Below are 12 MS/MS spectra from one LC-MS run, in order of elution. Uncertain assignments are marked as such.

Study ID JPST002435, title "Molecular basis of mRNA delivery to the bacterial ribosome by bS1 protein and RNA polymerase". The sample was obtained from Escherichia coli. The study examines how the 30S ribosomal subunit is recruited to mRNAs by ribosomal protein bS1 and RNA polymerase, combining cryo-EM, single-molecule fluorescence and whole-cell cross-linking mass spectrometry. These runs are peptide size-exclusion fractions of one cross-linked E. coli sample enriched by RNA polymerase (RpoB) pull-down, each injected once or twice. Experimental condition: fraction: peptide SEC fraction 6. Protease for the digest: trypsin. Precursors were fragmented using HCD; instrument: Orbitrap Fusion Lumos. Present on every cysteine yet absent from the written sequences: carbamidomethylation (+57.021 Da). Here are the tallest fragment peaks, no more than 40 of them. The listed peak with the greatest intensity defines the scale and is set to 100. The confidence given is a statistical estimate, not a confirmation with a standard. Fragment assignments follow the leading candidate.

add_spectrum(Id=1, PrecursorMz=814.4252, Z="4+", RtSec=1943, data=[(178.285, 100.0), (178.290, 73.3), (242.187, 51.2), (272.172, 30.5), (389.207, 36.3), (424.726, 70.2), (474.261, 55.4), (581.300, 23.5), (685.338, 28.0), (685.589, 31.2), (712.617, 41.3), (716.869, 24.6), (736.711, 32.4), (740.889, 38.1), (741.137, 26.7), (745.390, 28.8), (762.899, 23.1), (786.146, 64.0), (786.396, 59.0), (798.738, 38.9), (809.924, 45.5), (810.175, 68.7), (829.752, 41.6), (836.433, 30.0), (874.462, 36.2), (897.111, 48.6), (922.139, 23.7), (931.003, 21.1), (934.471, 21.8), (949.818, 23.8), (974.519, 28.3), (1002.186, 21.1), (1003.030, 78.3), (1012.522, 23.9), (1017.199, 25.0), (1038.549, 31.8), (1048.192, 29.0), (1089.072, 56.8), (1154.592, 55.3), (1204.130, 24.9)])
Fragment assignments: 1012.522 [y9]; 874.462 [y16^2]; 931.003 [y17^2]; 974.519 [y18^2]; 1003.030 [y19^2]; 1038.549 [y20^2]; 1089.072 [y21^2]; 1154.592 [y22^2]; 1204.130 [y23^2]; 1002.186 [y28^3]; 389.207 [b6^2]; 424.726 [b7^2]; 474.261 [b8^2]; 581.300 [b10-H2O^2]; 745.390 [b14-H2O^2]; 809.924 [precursor-H2O^4]; 810.175 [precursor-NH3^4]
Leading candidate: HIEIFHAVMTAGSLTEAAHLLHTSQPTVSR
Assignment confidence: probable
Next best: n/a
Bond coverage: 11 of 29

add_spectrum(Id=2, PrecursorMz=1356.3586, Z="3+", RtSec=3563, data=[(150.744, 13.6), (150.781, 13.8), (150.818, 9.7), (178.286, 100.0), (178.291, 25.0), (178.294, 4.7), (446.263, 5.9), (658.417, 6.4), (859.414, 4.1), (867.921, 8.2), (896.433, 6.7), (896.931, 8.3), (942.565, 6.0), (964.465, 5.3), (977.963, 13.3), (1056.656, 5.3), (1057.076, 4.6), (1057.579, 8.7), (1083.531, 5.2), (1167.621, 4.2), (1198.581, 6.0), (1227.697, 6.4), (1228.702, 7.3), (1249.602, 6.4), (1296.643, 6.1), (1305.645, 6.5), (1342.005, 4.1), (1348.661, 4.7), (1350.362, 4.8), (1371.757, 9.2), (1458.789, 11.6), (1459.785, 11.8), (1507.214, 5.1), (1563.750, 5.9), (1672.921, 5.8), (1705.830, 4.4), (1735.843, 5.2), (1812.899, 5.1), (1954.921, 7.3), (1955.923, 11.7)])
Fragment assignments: 446.263 [y4]; 658.417 [y6]; 942.565 [y9]; 1227.697 [y12]; 1371.757 [y14]; 1458.789 [y15]; 1672.921 [y17]; 1057.076 [y21^2]; 867.921 [b16^2]; 896.433 [b17^2]; 1954.921 [b18]; 977.963 [b18^2]; 1348.661 [b25^2]; 859.414 [b16-NH3^2]; 1296.643 [b24-NH3^2]; 1350.362 [precursor-H2O^3]; 896.931 [b17^2 iso1]; 1057.579 [y21^2 iso1]; 1228.702 [y12 iso1]; 1459.785 [y15 iso1]; 1955.923 [b18 iso1]
Leading candidate: ISEETHHALTELSTNAGYPITETLSGSGDLGQVLVDAIK
Assignment confidence: probable
Next best: n/a
Bond coverage: 10 of 38

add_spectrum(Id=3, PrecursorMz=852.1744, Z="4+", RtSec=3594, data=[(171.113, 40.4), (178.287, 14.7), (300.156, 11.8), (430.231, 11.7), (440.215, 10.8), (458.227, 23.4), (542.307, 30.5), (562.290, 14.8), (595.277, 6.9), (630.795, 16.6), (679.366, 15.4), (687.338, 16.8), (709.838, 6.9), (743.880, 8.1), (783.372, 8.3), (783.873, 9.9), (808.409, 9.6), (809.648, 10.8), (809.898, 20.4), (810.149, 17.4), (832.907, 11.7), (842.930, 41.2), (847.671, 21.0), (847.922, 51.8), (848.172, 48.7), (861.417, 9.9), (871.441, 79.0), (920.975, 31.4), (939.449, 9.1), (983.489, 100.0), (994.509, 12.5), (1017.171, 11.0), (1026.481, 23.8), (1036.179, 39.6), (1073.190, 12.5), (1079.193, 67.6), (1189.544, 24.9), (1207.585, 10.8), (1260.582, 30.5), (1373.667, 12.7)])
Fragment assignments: 542.307 [y6]; 679.366 [y7]; 808.409 [y8]; 939.449 [y9]; 1026.481 [y10]; 1189.544 [y11]; 595.277 [y11^2]; 1260.582 [y12]; 630.795 [y12^2]; 1373.667 [y13]; 687.338 [y13^2]; 743.880 [y14^2]; 842.930 [y16^2]; 562.290 [y16^3]; 871.441 [y17^2]; 920.975 [y18^2]; 994.509 [y19^2]; 983.489 [y27^3]; 1017.171 [y28^3]; 1036.179 [y29^3]; 1079.193 [y30^3]; 809.648 [y30^4]; 171.113 [b2]; 300.156 [b3]; 458.227 [b5]; 709.838 [b13^2]; 783.372 [b14^2]; 832.907 [b15^2]; 861.417 [b16^2]; 440.215 [b5-H2O]; 430.231 [a5]; 847.671 [precursor-H2O^4]; 847.922 [precursor-NH3^4]; 783.873 [b14^2 iso1]; 809.898 [y30^4 iso1]; 810.149 [y30^4 iso2]; 848.172 [precursor-NH3^4 iso1]
Leading candidate: AVEGTPFECLKDAFVGPTLIAYSMEHPGAAAR
Assignment confidence: secure
Next best: n/a
Bond coverage: 17 of 31

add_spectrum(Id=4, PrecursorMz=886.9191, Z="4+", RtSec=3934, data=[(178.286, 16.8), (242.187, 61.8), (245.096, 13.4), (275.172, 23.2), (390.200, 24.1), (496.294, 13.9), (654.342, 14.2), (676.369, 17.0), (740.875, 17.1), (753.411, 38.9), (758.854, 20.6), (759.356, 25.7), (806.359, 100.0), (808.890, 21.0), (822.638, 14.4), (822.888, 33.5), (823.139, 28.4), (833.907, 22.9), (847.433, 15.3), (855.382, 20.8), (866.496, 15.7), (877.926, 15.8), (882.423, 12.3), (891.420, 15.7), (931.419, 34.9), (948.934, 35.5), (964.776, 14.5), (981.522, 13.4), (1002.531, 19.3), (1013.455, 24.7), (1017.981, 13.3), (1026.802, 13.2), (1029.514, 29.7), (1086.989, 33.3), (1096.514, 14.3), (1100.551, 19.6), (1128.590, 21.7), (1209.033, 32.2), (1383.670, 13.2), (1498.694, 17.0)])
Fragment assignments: 676.369 [y6]; 740.875 [y14^2]; 833.907 [y16^2]; 891.420 [y17^2]; 948.934 [y18^2]; 1013.455 [y19^2]; 1086.989 [y20^2]; 1209.033 [y22^2]; 806.359 [y22^3]; 855.382 [y23^3]; 931.419 [y25^3]; 1096.514 [y29^3]; 822.638 [y29^4]; 654.342 [b5]; 753.411 [b6]; 866.496 [b7]; 981.522 [b8]; 1128.590 [b9]; 245.096 [int PM(+15.99)]; 496.294 [int PLWV]; 822.888 [y29^4 iso1]; 823.139 [y29^4 iso2]
Leading candidate: WAPLWVIDFPM(+15.99)FEDDGEGGLTAMHHPFTSPK
Assignment confidence: probable
Next best: n/a
Bond coverage: 13 of 30

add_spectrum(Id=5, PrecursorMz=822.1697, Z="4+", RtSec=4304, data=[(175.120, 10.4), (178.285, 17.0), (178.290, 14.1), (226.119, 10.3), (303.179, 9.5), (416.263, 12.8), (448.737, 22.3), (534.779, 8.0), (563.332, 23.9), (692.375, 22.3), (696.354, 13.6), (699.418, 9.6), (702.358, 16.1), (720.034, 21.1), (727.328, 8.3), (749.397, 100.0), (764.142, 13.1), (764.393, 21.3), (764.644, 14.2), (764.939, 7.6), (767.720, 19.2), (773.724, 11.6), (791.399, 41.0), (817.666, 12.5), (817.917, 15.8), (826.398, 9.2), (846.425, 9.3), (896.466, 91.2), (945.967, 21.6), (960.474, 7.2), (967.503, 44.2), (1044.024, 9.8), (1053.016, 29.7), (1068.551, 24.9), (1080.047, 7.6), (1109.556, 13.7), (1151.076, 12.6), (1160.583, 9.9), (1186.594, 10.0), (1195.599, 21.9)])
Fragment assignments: 175.120 [y1]; 303.179 [y2]; 416.263 [y3]; 563.332 [y4]; 692.375 [y5]; 749.397 [y6]; 896.466 [y7]; 448.737 [y7^2]; 967.503 [y8]; 1068.551 [y9]; 534.779 [y9^2]; 727.328 [b7]; 826.398 [b8]; 960.474 [b18^2]; 1053.016 [b20^2]; 1109.556 [b21^2]; 1195.599 [b23^2]; 1151.076 [b22-H2O^2]; 1186.594 [b23-H2O^2]; 817.666 [precursor-H2O^4]; 817.917 [precursor-NH3^4]; 226.119 [int PQ]
Leading candidate: VDPQTGEVIDQGTLDHLTGQLTAFGEFIQR
Assignment confidence: probable
Next best: n/a
Bond coverage: 13 of 29

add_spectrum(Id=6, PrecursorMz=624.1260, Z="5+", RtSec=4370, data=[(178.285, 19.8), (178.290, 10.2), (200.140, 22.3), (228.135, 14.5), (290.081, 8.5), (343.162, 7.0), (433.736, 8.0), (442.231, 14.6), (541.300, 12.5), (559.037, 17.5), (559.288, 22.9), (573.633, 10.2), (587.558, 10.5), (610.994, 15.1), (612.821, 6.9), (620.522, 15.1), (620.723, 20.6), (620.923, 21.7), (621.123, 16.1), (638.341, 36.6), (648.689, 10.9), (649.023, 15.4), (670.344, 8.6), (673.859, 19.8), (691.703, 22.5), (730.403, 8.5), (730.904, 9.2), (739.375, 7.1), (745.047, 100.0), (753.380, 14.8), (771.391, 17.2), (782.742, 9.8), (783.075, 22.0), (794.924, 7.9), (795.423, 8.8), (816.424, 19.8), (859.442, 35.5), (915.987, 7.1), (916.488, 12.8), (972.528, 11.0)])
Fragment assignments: 638.341 [y11^2]; 673.859 [y12^2]; 730.403 [y13^2]; 794.924 [y14^2]; 859.442 [y15^2]; 915.987 [y16^2]; 610.994 [y16^3]; 972.528 [y17^2]; 648.689 [y17^3]; 691.703 [y18^3]; 745.047 [y19^3]; 782.742 [y20^3]; 816.424 [y21^3]; 228.135 [b2]; 343.162 [b3]; 442.231 [b4]; 541.300 [b5]; 670.344 [b6]; 771.391 [b7]; 753.380 [b7-H2O]; 200.140 [a2]; 620.522 [precursor-H2O^5]; 620.723 [precursor-NH3^5]; 290.081 [int CE]; 620.923 [precursor-NH3^5 iso1]; 621.123 [precursor-NH3^5 iso2]; 649.023 [y17^3 iso1]; 730.904 [y13^2 iso1]; 783.075 [y20^3 iso1]; 795.423 [y14^2 iso1]; 916.488 [y16^2 iso1]
Leading candidate: NLDVVETICELLEELAPNKPHGVAHYR
Assignment confidence: secure
Next best: n/a
Bond coverage: 15 of 26

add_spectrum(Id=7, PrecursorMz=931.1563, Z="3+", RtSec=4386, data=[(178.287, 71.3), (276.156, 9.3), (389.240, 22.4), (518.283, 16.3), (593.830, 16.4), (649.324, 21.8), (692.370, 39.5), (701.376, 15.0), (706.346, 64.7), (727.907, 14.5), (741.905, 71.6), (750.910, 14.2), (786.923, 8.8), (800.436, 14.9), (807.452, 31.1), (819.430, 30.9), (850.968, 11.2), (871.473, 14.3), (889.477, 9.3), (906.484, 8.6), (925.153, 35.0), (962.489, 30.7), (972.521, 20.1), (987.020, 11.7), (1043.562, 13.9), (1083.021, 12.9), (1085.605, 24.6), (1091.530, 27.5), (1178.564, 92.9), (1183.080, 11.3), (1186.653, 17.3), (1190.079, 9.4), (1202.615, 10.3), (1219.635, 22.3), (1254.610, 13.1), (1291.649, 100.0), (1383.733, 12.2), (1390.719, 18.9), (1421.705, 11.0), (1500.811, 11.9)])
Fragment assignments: 1178.564 [y10]; 1291.649 [y11]; 1390.719 [y12]; 701.376 [b13^2]; 1500.811 [b14]; 750.910 [b14^2]; 807.452 [b15^2]; 1383.733 [b13-H2O]; 692.370 [b13-H2O^2]; 741.905 [b14-H2O^2]; 925.153 [precursor-H2O^3]
Leading candidate: GKPQNLRSPHQASVLGIGFCPEDRK
Assignment confidence: uncertain
Next best: n/a

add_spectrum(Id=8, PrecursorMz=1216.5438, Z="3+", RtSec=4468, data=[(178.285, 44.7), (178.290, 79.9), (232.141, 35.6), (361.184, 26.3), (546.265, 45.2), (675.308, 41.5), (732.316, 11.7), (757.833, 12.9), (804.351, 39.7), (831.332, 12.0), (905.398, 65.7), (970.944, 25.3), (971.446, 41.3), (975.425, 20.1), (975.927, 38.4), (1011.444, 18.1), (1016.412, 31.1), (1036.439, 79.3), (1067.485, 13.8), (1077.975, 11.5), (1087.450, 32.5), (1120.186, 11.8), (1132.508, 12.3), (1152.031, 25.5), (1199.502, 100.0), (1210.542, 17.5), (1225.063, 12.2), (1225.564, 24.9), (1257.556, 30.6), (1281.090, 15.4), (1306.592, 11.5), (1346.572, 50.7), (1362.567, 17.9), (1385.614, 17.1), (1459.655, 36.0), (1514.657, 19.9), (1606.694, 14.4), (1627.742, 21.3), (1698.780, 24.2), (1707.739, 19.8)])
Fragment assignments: 232.141 [y2]; 361.184 [y3]; 546.265 [y5]; 675.308 [y6]; 804.351 [y7]; 905.398 [y8]; 1036.439 [y9]; 1199.502 [y10]; 1346.572 [y11]; 1459.655 [y12]; 1606.694 [y13]; 1707.739 [y14]; 975.425 [y17^2]; 1067.485 [y19^2]; 1281.090 [y23^2]; 831.332 [b8]; 1016.412 [b10]; 1087.450 [b11]; 1257.556 [b13]; 1385.614 [b14]; 1514.657 [b15]; 1627.742 [b16]; 1698.780 [b17]; 1210.542 [precursor-H2O^3]; 975.927 [y17^2 iso1]
Leading candidate: AALNADCDGQAGLQELAGNATM(+15.99)LFYMTEEGQEGR
Assignment confidence: secure
Next best: n/a
Bond coverage: 20 of 33

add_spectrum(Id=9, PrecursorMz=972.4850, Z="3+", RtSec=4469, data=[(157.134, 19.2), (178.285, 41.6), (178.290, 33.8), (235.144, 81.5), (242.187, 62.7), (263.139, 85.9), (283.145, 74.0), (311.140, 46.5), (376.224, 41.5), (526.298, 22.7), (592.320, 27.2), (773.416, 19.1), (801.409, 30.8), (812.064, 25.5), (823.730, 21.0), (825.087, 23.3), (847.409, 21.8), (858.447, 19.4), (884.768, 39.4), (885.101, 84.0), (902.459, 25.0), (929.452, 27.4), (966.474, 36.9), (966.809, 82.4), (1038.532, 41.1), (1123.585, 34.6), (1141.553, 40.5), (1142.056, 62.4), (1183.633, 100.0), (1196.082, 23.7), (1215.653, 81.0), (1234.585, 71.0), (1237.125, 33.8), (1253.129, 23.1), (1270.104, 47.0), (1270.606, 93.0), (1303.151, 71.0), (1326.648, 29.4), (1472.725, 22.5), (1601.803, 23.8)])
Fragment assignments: 858.447 [y7]; 1215.653 [y10]; 1601.803 [y14]; 801.409 [y14^2]; 1038.532 [y18^2]; 1123.585 [y20^2]; 1303.151 [y23^2]; 311.140 [b2]; 283.145 [a2]; 966.474 [precursor-H2O^3]; 966.809 [precursor-NH3^3]
Leading candidate: FYTEEGIFDLVGNNTPIFFIQDAHK
Assignment confidence: probable
Next best: n/a
Bond coverage: 6 of 24

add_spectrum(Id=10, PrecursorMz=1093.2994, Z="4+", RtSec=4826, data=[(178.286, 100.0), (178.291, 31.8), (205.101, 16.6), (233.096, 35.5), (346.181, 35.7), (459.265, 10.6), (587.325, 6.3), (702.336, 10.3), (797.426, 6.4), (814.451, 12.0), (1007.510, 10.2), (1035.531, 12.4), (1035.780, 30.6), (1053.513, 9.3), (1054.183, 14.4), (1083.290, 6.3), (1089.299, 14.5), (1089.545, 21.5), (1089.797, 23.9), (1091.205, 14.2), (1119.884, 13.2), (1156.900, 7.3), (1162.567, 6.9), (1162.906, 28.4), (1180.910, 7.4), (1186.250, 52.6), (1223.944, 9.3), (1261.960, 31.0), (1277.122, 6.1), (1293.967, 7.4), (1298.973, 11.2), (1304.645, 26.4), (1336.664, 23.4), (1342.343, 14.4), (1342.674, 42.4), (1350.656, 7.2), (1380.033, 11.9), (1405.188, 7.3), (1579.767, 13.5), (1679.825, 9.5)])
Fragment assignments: 702.336 [y11^2]; 1336.664 [y22^2]; 1405.188 [y23^2]; 1119.884 [y28^3]; 1162.567 [y29^3]; 1186.250 [y30^3]; 1223.944 [y31^3]; 1261.960 [y32^3]; 1304.645 [y33^3]; 1342.343 [y34^3]; 1380.033 [y35^3]; 233.096 [b2]; 346.181 [b3]; 459.265 [b4]; 587.325 [b5]; 814.451 [b7]; 1035.531 [y17-H2O^2]; 797.426 [b7-NH3]; 205.101 [a2]; 1342.674 [y34^3 iso1]
Leading candidate: TMLLQNIAQSIAYNHPDCVLMVLLIDERPEEVTEMQR
Assignment confidence: probable
Next best: n/a
Bond coverage: 11 of 36

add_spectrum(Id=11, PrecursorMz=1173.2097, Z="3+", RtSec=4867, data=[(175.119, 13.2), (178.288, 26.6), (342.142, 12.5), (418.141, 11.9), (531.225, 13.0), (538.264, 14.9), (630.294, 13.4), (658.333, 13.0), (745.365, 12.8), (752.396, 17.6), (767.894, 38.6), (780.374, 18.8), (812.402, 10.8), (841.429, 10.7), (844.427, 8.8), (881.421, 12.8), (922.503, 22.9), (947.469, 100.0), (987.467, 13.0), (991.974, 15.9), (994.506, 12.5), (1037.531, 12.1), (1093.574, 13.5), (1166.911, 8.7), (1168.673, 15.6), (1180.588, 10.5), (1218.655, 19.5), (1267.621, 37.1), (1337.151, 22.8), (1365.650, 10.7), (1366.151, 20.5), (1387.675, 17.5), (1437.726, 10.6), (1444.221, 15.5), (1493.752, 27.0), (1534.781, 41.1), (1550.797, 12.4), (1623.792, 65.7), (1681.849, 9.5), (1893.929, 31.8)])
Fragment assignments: 175.119 [y1]; 658.333 [y5]; 745.365 [y6]; 987.467 [y8]
Leading candidate: TDDSVMIDAVELESEAAAQAQENINQSPWAER
Assignment confidence: uncertain
Next best: n/a

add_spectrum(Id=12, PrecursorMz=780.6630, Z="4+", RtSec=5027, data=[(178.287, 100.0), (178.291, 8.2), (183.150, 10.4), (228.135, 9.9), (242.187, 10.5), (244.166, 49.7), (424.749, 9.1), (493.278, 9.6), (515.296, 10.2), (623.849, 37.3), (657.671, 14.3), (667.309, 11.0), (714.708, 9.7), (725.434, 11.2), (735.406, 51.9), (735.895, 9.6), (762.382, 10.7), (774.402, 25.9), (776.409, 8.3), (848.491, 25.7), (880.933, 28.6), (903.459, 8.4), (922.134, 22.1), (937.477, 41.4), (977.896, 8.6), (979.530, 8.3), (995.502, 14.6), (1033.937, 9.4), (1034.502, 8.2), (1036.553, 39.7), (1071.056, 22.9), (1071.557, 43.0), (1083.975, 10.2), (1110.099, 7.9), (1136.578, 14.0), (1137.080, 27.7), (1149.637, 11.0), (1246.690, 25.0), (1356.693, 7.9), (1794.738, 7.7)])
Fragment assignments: 244.166 [y2]; 735.406 [y6]; 848.491 [y7]; 424.749 [y7^2]; 979.530 [y8]; 1036.553 [y9]; 1149.637 [y10]; 1246.690 [y11]; 623.849 [y11^2]; 242.187 [b2]; 903.459 [b8]; 1034.502 [b9]; 880.933 [b16^2]; 937.477 [b17^2]; 1071.056 [b20^2]; 1136.578 [b21^2]; 776.409 [precursor-NH3^4]; 228.135 [int NL]; 1071.557 [b20^2 iso1]; 1137.080 [b21^2 iso1]
Leading candidate: IKNSVETMMVNLEGVDIPLGMISQYLPK
Assignment confidence: probable
Next best: n/a
Bond coverage: 11 of 27